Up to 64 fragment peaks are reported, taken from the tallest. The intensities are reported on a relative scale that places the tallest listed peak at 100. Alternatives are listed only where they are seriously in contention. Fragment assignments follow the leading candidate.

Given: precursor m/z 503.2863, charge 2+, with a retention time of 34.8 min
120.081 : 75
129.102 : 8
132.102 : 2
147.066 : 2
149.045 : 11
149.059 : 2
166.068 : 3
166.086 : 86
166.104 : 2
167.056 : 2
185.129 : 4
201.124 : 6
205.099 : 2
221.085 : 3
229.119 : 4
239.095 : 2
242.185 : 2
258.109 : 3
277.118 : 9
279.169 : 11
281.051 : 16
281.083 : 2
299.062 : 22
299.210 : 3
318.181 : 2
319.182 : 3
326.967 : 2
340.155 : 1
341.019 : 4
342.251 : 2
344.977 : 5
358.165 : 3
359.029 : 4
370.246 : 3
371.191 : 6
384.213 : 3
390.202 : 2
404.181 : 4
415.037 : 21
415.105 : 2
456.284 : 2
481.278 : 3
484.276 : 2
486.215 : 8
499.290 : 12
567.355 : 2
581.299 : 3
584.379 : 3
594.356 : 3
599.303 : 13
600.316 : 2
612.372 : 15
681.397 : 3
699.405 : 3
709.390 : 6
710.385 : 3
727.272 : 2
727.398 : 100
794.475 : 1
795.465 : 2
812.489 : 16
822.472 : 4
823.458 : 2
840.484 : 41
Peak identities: 120.08 [F immonium] | 166.09 [y1] | 201.12 [int(LD-CO)] | 229.12 [int(LD)] | 242.19 [b2] | 258.11 [int(GAE)] | 279.17 [y2] | 299.21 [b3] | 342.25 [a4] | 370.25 [b4] | 371.19 [int(LGAE)] | 481.28 [b5-H2O] | 499.29 [b5] | 584.38 [a6] | 594.36 [b6-H2O] | 612.37 [b6] | 699.41 [a7] | 709.39 [b7-H2O] | 710.39 [b7-NH3] | 727.40 [b7] | 812.49 [a8] | 822.47 [b8-H2O] | 823.46 [b8-NH3] | 840.48 [b8]
Rank 1: KLGAELDLF [very high, 99%]
PTMs: none; Elemental formula: C47H76N10O14; Calculated monoisotopic mass: 1004.5542 Da; Precursor mass error: +3.8 ppm; Intensity explained: 69%; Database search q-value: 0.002; Order not shown by the fragments: K1-L2

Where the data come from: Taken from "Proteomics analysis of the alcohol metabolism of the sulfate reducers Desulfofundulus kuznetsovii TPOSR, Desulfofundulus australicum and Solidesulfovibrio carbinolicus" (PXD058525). Conditions of this sample: organism: Desulfofundulus kuznetsovii; strain: TPOSR; material: cells; genotype: wild type; treatment: electron donor: lactate (control); dose: 20 mM; time: mid-exponential phase; setting: 55 °C. Enzymatic digestion was performed using trypsin. Run on Orbitrap Exploris 480, fragmented with HCD.